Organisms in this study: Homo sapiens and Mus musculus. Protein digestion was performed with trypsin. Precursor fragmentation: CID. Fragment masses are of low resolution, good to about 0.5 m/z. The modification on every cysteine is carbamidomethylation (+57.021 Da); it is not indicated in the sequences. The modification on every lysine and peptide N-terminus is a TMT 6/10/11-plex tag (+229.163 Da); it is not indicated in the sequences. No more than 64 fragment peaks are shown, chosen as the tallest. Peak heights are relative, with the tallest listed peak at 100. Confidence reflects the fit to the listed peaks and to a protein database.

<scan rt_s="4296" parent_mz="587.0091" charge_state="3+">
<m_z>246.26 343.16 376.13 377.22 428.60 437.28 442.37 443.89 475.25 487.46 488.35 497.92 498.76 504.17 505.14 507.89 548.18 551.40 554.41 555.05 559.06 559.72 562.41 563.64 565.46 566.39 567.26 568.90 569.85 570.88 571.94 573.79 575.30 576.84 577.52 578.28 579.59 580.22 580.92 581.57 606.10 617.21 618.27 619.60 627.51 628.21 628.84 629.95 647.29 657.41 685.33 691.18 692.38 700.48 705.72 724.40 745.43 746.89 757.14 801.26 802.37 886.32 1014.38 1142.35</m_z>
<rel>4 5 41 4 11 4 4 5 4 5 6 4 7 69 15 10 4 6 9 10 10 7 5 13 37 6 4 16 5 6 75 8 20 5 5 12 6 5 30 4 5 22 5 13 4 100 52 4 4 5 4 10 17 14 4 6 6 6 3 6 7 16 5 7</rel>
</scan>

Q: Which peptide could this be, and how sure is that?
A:
1. IVGNGSEQQLQK | 99%

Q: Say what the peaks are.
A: b1 at 343.16, y1 at 376.13, y1 13C at 377.22, y5²⁺ at 437.28, y2 at 504.17, y2 13C at 505.14, b8²⁺ at 507.89, b9²⁺ at 571.94, y8²⁺ at 573.79, precursor-H2O³⁺ at 580.92, y3 at 617.21, y3 13C at 618.27, b10²⁺ at 628.21, b11²⁺ at 692.38, y4 at 745.43, b7 at 886.32, b8 at 1014.38

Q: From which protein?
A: Rab GTPase-activating protein 1 (RABGAP1, Q9Y3P9, Homo sapiens), residues 51 to 62; it is shared, with other genes numbering 1.

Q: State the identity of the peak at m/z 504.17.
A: The peak at m/z 504.17 belongs to y2, i.e. the last 2 residues (QK), charge 1+.